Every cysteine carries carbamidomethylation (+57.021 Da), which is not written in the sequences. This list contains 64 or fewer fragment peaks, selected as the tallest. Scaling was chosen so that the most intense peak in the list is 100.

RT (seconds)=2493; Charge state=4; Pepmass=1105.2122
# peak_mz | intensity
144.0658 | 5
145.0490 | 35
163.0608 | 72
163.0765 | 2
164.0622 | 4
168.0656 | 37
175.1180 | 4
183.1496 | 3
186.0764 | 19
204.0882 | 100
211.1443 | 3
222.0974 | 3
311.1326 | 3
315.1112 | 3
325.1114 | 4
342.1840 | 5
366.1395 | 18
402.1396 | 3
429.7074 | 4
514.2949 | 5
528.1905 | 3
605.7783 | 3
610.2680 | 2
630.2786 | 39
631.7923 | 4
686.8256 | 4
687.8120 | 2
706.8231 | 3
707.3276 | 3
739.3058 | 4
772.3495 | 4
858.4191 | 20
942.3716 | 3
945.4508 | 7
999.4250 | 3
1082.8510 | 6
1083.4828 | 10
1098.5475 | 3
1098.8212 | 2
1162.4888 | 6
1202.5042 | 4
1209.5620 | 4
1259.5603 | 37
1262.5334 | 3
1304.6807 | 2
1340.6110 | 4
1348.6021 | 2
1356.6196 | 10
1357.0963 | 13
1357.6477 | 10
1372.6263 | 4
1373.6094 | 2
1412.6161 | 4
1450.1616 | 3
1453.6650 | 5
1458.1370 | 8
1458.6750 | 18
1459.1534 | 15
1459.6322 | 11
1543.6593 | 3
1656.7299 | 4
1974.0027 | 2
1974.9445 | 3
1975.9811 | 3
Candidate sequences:
* NETQHEPYPLMLPGCSPSCPLER carrying about 1705 Da of N-glycan of unsettled composition, taking the precursor as the M+1 isotope peak | very likely, 90%
What each peak is:
ox HexNAc: 204.0882
y11(2+): 630.2786
ox HexNAc-2H2O: 168.0656
y11: 1259.5603
y7: 858.4191
ox HexNAc-H2O: 186.0764
ox HexHexNAc: 366.1395
Y0(2+): 1356.6196
Y1(2+): 1458.1370
y8: 945.4508
y10: 1162.4888
b12: 1453.6650
ox HexNAc fragment: 144.0658
y4: 514.2949
int PLM: 342.1840
y12: 1372.6263
b11: 1340.6110
y1: 175.1180
y12(2+): 686.8256
b6: 739.3058
b10: 1209.5620
y7(2+): 429.7074
b8: 999.4250
ox Hex2HexNAc: 528.1905
int PGC: 315.1112
int PL: 211.1443
int PL-CO: 183.1496
b5: 610.2680

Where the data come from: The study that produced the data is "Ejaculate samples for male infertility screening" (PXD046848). This sample is of Homo sapiens origin. Sample details: material: whole ejaculate; clinical group: healthy normozoospermic fertile. Digestion protease: trypsin. Instrument = Q Exactive HF.